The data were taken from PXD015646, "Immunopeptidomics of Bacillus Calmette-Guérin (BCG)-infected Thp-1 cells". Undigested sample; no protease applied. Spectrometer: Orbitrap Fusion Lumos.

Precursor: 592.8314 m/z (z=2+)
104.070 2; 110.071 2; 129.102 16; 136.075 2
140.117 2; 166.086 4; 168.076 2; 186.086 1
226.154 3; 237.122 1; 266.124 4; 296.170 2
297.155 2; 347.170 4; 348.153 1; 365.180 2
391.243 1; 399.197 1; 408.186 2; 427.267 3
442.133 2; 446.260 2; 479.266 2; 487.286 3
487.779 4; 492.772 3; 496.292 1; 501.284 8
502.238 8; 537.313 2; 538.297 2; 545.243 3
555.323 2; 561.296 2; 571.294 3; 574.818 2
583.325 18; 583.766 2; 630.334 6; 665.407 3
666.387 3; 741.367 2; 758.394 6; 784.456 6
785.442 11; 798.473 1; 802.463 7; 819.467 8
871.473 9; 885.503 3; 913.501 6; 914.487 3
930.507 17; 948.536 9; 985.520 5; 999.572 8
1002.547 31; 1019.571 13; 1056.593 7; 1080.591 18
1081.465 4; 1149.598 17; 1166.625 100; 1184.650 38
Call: QGKLQKHQAF
Posterior probability: 0.99
Also possible: none close
Modifications: none | Chemical formula: C53H85N17O14 | Monoisotopic mass: 1183.6462 Da | Bonds covered: 9 of 9 | From protein: Spectrin alpha chain, non-erythrocytic 1 (SPTAN1, Q13813) | Residues whose order the peaks leave open: none
Fragment assignments: 1184.650 -> precursor | 1002.547 -> b9-NH3 | 1019.571 -> b9 | 871.473 -> y7 | 948.536 -> b8 | 501.284 -> b9-H2O++ | 502.238 -> y4 | 999.572 -> y8 | 1056.593 -> y9 | 802.463 -> b7-H2O | 758.394 -> y6 | 630.334 -> y5 | 166.086 -> y1 | 347.170 -> y3-H2O | 666.387 -> b6-NH3 | 665.407 -> b6-H2O | 427.267 -> b4 | 365.180 -> y3 | 297.155 -> b3-NH3 | 538.297 -> b5-NH3 | 537.313 -> b5-H2O | 296.170 -> b3-H2O | 741.367 -> y6-NH3 | 110.071 -> Imm-H | 555.323 -> b5 | 168.076 -> b2-H2O | 237.122 -> y2 | 186.086 -> b2 | 348.153 -> y3-NH3